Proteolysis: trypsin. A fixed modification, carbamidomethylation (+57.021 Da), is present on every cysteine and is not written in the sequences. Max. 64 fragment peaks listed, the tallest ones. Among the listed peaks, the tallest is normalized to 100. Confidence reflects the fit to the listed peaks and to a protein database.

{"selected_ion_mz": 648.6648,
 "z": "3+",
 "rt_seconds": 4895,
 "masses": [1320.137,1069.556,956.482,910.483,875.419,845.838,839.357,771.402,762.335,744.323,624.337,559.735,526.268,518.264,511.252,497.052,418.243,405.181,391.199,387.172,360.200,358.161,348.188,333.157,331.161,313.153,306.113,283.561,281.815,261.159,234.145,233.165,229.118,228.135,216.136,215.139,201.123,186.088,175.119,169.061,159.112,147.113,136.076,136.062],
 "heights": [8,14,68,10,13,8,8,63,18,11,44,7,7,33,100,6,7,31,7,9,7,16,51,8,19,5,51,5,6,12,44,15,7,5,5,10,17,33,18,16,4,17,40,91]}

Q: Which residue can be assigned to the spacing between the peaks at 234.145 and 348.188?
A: The residue matching the gap of 114.043 is asparagine (N), residue mass 114.043.

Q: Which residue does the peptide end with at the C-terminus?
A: K, lysine.

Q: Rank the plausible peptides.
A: SAM[+15.9949]VLEDLIGQFLYNSK
Confidence: 99%

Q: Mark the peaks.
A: {"Y immonium": 136.076, "y1": 147.113, "internal GQ": 186.088, "internal DL-CO": 201.123, "y2-H2O": 216.136, "internal DL": 229.118, "internal FL-CO": 233.165, "y2": 234.145, "internal FL": 261.159, "b3": 306.113, "y3-NH3": 331.161, "internal GQF": 333.157, "y3": 348.188, "internal LED": 358.161, "b4-H2O": 387.172, "internal LYN": 391.199, "b4": 405.181, "y4": 511.252, "b5": 518.264, "y5": 624.337, "b7-H2O": 744.323, "b7": 762.335, "y6": 771.402, "b8": 875.419, "y8": 956.482}

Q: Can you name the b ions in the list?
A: b3, b4, b5, b7 and b8.